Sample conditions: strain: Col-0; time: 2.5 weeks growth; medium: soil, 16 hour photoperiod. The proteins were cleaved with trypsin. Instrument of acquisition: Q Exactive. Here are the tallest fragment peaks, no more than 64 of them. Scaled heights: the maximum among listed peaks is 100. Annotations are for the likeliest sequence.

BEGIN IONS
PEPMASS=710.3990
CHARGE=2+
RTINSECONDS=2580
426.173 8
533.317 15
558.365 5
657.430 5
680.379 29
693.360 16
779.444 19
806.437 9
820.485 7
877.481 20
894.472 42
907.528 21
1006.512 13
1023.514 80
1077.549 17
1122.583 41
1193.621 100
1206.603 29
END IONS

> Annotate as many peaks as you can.
y6 at 680.379 | y7 +V at 779.444 | y8 +D at 894.472 | y9 +E at 1023.514 | y10 +V at 1122.583 | y11 +A at 1193.621

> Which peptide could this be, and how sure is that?
LLAVEDVFSITGR 99%

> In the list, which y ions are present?
y6, y7, y8, y9, y10 and y11.

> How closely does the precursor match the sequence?
A theoretical m/z of 710.3957 puts the error at +4.6 ppm.

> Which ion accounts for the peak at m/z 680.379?
What appears at m/z 680.379 is y6, namely the last 6 residues (FSITGR), charge 1+.